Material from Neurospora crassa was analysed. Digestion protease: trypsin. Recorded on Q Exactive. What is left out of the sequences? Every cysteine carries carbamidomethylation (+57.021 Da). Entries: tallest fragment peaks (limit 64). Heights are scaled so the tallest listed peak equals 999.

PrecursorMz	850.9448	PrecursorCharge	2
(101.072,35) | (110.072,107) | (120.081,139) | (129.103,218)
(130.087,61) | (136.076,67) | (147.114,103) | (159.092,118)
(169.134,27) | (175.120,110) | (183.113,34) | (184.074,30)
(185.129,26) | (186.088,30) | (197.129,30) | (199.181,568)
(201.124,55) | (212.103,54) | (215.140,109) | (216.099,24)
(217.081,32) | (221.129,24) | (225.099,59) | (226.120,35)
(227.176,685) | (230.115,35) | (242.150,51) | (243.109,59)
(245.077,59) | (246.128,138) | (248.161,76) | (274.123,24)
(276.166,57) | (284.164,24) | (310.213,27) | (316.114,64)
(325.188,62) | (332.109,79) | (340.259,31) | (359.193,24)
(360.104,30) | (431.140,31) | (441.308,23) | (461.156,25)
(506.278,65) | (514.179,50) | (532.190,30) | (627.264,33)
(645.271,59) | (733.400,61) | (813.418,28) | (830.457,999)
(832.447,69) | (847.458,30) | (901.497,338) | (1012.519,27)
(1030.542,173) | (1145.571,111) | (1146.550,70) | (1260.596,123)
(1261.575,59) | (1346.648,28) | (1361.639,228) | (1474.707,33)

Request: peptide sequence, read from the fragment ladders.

For precursor m/z 850.9448 and charge 2+: neutral mass 1699.875 Da.

y series, read from the C-terminus, beginning at water plus a proton (19.018):
y1 175.120: +156.102 = R
y2 276.166: +101.046 = T
y4 506.278: +230.112 = perhaps M + V (order unknown)
y? 733.400: +227.122 = perhaps A + R, or L/I + N, or Q + V (order unknown)
y? 830.457: +97.057 = P
y? 901.497: +71.040 = A
y? 1030.542: +129.045 = E
y? 1145.571: +115.029 = D
y? 1260.596: +115.025 = D
y? 1361.639: +101.043 = T
y? 1474.707: +113.068 = L/I
From the last y ion up to MH+: 226.18 = perhaps L/I + L/I

b series, N-terminal end first, starting from the mass of a proton (1.007):
b2 227.176: +226.169 = perhaps L/I + L/I
b3 340.259: +113.083 = L/I
b4 441.308: +101.049 = T

What the steps support is [226.169 Da]LTDDEAP[227.122 Da][230.112 Da]TR; they leave the rest open. L stands for leucine or isoleucine, which have the same mass.

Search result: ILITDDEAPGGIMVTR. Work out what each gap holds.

226.169: IL, 226.168 by calculation
227.122: GGI, 227.127 by calculation
230.112: MV, 230.109 by calculation
The whole peptide comes to 1699.881 Da, against 1699.875 measured.

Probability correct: 99%
Peaks accounted for: 175.120 -> y1, 183.113 -> VT-H2O internal, 197.129 -> IT-H2O internal, 199.181 -> a2, 201.124 -> VT internal, 212.103 -> PGG internal, 215.140 -> IT internal, 217.081 -> TD internal, 226.120 -> APG internal, 227.176 -> b2, 245.077 -> DE internal, 276.166 -> y2, 316.114 -> DEA internal, 325.188 -> PGGI internal, 332.109 -> TDD internal, 340.259 -> b3, 360.104 -> DDE internal, 431.140 -> DDEA internal, 441.308 -> b4, 461.156 -> TDDE internal, 506.278 -> y4, 733.400 -> y7, 813.418 -> y8-NH3, 830.457 -> y8, 901.497 -> y9, 1012.519 -> y10-H2O, 1030.542 -> y10, 1145.571 -> y11, 1260.596 -> y12, 1361.639 -> y13, 1474.707 -> y14